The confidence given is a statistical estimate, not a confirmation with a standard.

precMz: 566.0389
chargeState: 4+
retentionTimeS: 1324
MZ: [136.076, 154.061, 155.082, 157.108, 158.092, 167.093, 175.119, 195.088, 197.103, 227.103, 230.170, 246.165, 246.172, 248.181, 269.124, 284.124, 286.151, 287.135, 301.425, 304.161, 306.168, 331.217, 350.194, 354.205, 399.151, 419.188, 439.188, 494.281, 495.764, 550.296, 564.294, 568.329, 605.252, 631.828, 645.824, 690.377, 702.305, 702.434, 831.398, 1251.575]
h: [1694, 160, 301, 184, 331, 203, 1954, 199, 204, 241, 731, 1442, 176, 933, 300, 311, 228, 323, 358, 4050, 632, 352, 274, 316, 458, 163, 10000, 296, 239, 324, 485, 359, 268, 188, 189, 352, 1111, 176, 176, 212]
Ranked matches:
  (tmt)-TYGRPEGHYLRPGEDER (99%)
Modified residues: a TMT 6/10/11-plex tag on the N-terminus | Chemical formula: C95[13C]4H150N29[15N]O31 | Precursor error: +3.4 ppm | Share of listed intensity explained: 45% | Backbone bonds with an ion: 11 of 16 | Protein's organism: Mus musculus | Neutral mass: 2260.126 Da
Marked peaks: 175.119 -> y(1)+; 304.161 -> y(2)+; 419.188 -> y(3)+; 605.252 -> y(5)+; 702.305 -> y(6)+; 331.217 -> b(1)+; 494.281 -> b(2)+; 354.205 -> b(4)++; 495.764 -> b(7)++; 564.294 -> b(8)++; 645.824 -> b(9)++; 157.108 -> y(1)-H2O+; 158.092 -> y(1)-NH3+; 286.151 -> y(2)-H2O+; 287.135 -> y(2)-NH3+; 690.377 -> b(4)-NH3+; 284.124 -> internal PEG; 399.151 -> internal PGED; 136.076 -> Imm-Y; 230.170 -> cleaved tag

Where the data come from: This one is from Mus musculus. Conditions of this sample: run type: fraction series; material: hippocampus; time: 12 months of age; extract: RIPA-insoluble fraction (8 M urea, 2% SDS); tmt mix: wild type and N40K transgenic; fraction: 30. Protease used: trypsin. Acquired on Q Exactive HF with HCD.